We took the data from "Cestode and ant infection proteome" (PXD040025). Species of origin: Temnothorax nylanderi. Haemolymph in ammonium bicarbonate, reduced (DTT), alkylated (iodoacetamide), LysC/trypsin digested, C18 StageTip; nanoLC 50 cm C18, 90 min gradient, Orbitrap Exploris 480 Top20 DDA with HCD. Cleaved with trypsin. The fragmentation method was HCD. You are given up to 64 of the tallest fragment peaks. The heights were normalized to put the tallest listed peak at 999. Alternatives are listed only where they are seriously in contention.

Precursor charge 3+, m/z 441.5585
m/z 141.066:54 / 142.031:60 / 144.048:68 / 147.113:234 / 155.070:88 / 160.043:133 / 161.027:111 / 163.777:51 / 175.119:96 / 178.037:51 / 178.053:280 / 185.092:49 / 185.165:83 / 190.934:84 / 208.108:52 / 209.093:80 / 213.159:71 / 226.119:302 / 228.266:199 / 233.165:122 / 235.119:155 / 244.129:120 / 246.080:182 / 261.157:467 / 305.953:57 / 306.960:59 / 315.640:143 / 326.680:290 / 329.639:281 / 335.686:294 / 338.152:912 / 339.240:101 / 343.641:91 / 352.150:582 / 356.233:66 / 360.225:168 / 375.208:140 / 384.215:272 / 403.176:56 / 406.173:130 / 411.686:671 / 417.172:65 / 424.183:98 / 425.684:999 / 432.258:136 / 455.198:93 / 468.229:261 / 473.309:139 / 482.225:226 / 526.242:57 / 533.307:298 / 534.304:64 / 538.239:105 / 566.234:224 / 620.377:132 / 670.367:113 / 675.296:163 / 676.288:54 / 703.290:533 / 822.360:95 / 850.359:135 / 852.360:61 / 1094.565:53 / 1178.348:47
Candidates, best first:
1) [Carbamidomethyl]-GEHGQHFIVNK - 55%
2) GEH[Carbamidomethyl]GQHFIVNK - 15%
Fragment matches (first sequence): 147.113: y1, 244.129: y2-NH3, 261.157: y2, 352.150: b6^2+, 360.225: y3, 417.172: b7-NH3^2+, 425.684: b7^2+, 473.309: y4, 482.225: b8^2+, 538.239: a5, 566.234: b5, 620.377: y5, 675.296: a6, 703.290: b6, 822.360: a7, 850.359: b7